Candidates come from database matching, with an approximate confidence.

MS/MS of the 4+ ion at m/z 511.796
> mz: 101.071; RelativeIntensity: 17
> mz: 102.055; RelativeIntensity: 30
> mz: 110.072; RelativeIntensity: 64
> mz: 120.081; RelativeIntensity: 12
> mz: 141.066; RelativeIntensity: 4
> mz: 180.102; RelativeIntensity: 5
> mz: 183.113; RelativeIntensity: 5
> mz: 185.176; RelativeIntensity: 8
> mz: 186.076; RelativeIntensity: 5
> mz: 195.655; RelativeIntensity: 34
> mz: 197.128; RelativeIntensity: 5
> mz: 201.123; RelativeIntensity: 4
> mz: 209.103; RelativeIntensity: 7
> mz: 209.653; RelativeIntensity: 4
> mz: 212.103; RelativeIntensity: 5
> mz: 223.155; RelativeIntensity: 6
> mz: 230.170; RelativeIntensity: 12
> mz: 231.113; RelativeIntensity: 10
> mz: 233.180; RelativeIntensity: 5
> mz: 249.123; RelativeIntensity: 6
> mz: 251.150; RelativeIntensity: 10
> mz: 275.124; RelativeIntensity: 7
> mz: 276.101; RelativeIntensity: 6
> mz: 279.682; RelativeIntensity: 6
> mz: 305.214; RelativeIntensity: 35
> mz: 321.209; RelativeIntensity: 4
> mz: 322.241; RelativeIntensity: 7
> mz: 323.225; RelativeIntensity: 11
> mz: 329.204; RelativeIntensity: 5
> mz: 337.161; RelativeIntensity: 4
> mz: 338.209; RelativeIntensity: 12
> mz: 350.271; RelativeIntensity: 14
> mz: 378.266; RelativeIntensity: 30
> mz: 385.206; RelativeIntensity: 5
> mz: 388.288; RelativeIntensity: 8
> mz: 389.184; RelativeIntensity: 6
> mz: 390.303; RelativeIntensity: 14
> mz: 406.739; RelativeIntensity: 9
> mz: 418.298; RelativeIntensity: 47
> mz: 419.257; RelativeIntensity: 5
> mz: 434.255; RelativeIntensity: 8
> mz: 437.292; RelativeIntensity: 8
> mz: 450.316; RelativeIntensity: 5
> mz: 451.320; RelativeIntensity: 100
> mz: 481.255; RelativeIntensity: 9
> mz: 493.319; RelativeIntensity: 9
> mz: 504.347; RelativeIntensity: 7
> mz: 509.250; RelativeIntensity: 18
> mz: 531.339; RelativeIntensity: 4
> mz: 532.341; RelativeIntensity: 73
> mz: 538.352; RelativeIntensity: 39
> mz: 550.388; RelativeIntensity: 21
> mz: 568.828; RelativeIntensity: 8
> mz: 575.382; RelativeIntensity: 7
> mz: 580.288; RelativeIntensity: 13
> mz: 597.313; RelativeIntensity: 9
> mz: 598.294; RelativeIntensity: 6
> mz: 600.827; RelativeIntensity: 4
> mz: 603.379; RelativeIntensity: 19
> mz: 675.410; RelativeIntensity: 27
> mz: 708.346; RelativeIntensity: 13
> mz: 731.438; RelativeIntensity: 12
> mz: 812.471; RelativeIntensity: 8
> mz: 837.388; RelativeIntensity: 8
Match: [+304.2071]-INAQIM[+15.9949]QLHHSK[+304.2071]
Estimated confidence: 0.99
Mods: a TMTpro tag on the N-terminus, oxidation on M6 and a TMTpro tag on K12 | Explained intensity: 58% | Bonds covered: 9 of 11 | Organism: Homo sapiens | Neutral mass: 2043.155 Da
Explained peaks: 451.32 (y1) | 538.35 (y2) | 675.41 (y3) | 338.21 (y3^2) | 812.47 (y4) | 406.74 (y4^2) | 600.83 (y7^2) | 418.30 (b1) | 532.34 (b2) | 603.38 (b3) | 731.44 (b4) | 329.20 (y3-H2O^2) | 568.83 (y7-CH4SO^2) | 390.30 (a1) | 504.35 (a2) | 575.38 (a3) | 223.16 (internal LH-CO) | 251.15 (internal LH) | 275.12 (internal HH) | 276.10 (internal M[+15.9949]Q) | 389.18 (internal QIM[+15.9949]) | 101.07 (immonium Q) | 110.07 (immonium H) | 305.21 (tag ion)

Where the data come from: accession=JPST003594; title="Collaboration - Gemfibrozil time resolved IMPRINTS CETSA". Organism of origin: Homo sapiens. The peptides result from digestion with trypsin. MS2 spectra: HCD, acquired on Q Exactive.